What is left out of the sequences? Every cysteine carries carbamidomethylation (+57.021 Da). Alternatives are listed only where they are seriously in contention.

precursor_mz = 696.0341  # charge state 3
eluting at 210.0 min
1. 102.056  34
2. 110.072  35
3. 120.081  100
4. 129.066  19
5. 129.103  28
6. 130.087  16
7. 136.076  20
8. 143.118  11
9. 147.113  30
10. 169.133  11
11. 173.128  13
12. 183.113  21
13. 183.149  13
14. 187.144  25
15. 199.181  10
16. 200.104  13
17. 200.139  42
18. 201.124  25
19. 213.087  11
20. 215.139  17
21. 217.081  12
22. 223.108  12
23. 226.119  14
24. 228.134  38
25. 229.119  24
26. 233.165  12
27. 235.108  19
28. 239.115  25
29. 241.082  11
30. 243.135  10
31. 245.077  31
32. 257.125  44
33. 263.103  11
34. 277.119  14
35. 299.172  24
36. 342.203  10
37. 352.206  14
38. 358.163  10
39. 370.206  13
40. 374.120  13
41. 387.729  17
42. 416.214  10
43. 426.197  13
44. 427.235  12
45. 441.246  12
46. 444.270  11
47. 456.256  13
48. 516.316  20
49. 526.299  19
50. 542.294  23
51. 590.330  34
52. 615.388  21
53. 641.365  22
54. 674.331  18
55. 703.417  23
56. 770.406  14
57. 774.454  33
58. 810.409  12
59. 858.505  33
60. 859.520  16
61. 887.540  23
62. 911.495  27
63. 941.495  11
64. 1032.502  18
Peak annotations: 120.081: imm F, 257.125: y2, 200.139: a2, 228.134: b2, 110.072: imm H, 102.056: y1-H2O, 239.115: y2-H2O, 299.172: b3, 542.294: y5, 641.365: y6, 129.066: y2^2, 526.299: b5, 1032.502: y9, 770.406: y7, 370.206: y3, 427.235: b4, 810.409: b8-H2O, 441.246: y4, 416.214: QVST internal, 342.203: LLD internal
Best candidate: NLAQVSTNLLDFEVTALHT - 0.99
Mods: none
Error: +3.0 ppm
Share of listed intensity explained: 40%
Bonds covered: 11 of 18
Source protein: Formimidoyltransferase-cyclodeaminase (FTCD, O95954)
Taxon: Homo sapiens
Neutral mass: 2085.080 Da
Residues the ladder does not order: N1-L2, S6-L10, D11-F12, H18-T19

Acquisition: The sample was taken from Homo sapiens. Frag. method: HCD.